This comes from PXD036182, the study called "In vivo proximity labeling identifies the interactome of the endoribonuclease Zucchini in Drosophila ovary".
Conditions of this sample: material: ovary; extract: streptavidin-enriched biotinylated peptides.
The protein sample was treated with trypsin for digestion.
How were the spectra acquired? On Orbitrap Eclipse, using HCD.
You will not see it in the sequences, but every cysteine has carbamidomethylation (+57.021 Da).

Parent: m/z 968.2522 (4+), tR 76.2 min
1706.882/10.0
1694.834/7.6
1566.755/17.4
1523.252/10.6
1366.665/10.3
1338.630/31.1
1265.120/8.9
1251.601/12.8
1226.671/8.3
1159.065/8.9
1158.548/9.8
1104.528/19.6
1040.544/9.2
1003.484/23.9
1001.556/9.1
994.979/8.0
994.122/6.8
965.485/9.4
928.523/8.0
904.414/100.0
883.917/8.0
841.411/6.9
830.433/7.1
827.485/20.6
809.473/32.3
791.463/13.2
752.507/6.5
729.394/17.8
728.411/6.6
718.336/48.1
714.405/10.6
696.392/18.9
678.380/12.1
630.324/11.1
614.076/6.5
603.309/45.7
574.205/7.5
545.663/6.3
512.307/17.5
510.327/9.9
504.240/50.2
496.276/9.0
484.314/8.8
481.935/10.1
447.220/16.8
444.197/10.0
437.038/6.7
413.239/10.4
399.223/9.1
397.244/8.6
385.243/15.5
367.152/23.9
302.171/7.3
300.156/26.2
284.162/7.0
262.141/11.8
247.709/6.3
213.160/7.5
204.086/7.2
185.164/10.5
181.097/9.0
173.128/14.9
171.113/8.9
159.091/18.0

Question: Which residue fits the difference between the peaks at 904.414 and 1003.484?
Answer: The residue mass of valine (V) is 99.068, which matches the gap of 99.070.

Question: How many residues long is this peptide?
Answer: 35 amino acid residues.

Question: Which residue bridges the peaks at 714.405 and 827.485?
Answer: The distance between the peaks is 113.080, which fits the residue mass of leucine or isoleucine (L/I), 113.084.

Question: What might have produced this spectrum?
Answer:
* LGEIVTTIPTIGFNVETVEYKNISFTVWDVGGQDK (confidence 0.99)

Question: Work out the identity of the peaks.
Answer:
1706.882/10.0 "?"
1694.834/7.6 "?"
1566.755/17.4 "?"
1523.252/10.6 "?"
1366.665/10.3 "y24++"
1338.630/31.1 "y12+"
1265.120/8.9 "?"
1251.601/12.8 "y11+"
1226.671/8.3 "?"
1159.065/8.9 "?"
1158.548/9.8 "?"
1104.528/19.6 "y10+"
1040.544/9.2 "?"
1003.484/23.9 "y9+"
1001.556/9.1 "?"
994.979/8.0 "?"
994.122/6.8 "?"
965.485/9.4 "?"
928.523/8.0 "?"
904.414/100.0 "y8+"
883.917/8.0 "?"
841.411/6.9 "?"
830.433/7.1 "?"
827.485/20.6 "b8+"
809.473/32.3 "b8-H2O+"
791.463/13.2 "?"
752.507/6.5 "?"
729.394/17.8 "?"
728.411/6.6 "?"
718.336/48.1 "y7+"
714.405/10.6 "b7+"
696.392/18.9 "b7-H2O+"
678.380/12.1 "?"
630.324/11.1 "int. PTIGFN"
614.076/6.5 "?"
603.309/45.7 "y6+"
574.205/7.5 "?"
545.663/6.3 "?"
512.307/17.5 "b5+"
510.327/9.9 "?"
504.240/50.2 "y5+"
496.276/9.0 "?"
484.314/8.8 "a5+"
481.935/10.1 "?"
447.220/16.8 "y4+"
444.197/10.0 "y8-NH3++"
437.038/6.7 "?"
413.239/10.4 "b4+"
399.223/9.1 "int. GEIV"
397.244/8.6 "?"
385.243/15.5 "a4+"
367.152/23.9 "?"
302.171/7.3 "int. VTT"
300.156/26.2 "b3+"
284.162/7.0 "int. VTT-H2O"
262.141/11.8 "y2+"
247.709/6.3 "?"
213.160/7.5 "int. IV"
204.086/7.2 "?"
185.164/10.5 "int. IV-CO"
181.097/9.0 "?"
173.128/14.9 "?"
171.113/8.9 "b2+"
159.091/18.0 "Imm-W"

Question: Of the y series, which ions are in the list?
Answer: y2, y4, y5, y6, y7, y8, y9, y10, y11, y12 and y24.

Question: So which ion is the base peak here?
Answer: At m/z 904.414: y8+, corresponding to the last 8 residues (WDVGGQDK), charge 1+.